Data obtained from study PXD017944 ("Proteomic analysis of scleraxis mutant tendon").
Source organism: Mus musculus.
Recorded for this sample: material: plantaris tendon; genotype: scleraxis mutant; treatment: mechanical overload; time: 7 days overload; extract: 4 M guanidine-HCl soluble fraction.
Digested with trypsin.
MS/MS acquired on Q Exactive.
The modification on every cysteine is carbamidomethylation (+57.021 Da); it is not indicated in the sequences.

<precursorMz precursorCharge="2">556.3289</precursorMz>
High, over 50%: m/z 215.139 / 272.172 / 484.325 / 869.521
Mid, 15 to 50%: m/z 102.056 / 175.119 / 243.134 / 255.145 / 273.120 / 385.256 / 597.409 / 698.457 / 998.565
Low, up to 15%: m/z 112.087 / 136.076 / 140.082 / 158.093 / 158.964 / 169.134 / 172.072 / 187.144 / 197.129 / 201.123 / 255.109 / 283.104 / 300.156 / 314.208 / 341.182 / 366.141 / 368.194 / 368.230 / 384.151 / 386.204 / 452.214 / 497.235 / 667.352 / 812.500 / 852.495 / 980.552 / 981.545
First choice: IEGNTLVIPR 0.99
Mods: none
Calculated mass: 1110.6397 Da
Matched intensity: 86%
Bonds covered: 9 of 9
Taxon: Mus musculus
Residues the ladder does not order: none
Fragment assignments:
102.06	imm(E)
112.09	imm(R-17)
158.09	y1-17
172.07	internal-GN
175.12	y1
215.14	a2
243.13	b2
255.11	internal-GNT-18
255.15	y2-17
272.17	y2
273.12	internal-GNT
300.16	b3
314.21	internal-TLV
368.23	y3-17
385.26	y3
386.20	internal-GNTL
484.33	y4
497.24	b5-18
597.41	y5
698.46	y6
812.50	y7
852.50	y8-17
869.52	y8
980.55	y9-18
981.55	y9-17
998.57	y9